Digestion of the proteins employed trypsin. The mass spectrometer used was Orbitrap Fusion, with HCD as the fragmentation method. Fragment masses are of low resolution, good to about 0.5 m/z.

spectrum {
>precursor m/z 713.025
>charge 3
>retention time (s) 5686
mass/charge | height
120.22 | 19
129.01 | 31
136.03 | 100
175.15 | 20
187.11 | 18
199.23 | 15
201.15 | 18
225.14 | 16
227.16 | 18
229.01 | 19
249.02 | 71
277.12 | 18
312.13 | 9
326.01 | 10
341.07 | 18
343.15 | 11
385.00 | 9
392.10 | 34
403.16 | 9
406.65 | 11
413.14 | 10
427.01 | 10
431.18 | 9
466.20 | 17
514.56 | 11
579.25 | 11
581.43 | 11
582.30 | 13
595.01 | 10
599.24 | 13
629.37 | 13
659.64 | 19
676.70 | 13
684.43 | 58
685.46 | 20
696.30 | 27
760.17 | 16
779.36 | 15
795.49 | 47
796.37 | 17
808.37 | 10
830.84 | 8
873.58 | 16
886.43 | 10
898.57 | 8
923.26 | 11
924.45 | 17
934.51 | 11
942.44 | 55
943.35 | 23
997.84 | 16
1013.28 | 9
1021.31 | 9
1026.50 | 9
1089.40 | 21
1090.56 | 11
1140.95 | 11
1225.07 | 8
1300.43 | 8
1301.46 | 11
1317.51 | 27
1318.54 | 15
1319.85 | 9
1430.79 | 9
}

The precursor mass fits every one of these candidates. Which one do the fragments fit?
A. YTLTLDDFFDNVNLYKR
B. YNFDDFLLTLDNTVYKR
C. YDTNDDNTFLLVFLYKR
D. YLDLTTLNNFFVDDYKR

YLDLTTLNNFFVDDYKR, choice D. Matched b and y fragment ions: 5 for A, 2 for B, 4 for C and 14 for D.

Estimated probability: 0.99
Explained peaks: {"immonium F": 120.22, "immonium Y": 136.03, "y1": 175.15, "a2": 249.02, "b2": 277.12, "b3": 392.10, "y3": 466.20, "y4": 581.43, "y10²⁺": 659.64, "y5": 696.30, "b13²⁺": 779.36, "y6": 795.49, "y6 iso1": 796.37, "y14²⁺": 873.58, "y7-H2O": 924.45, "b8": 934.51, "y7": 942.44, "y7 iso1": 943.35, "y8": 1089.40, "y8 iso1": 1090.56, "y10": 1317.51, "y10 iso1": 1318.54, "y11": 1430.79}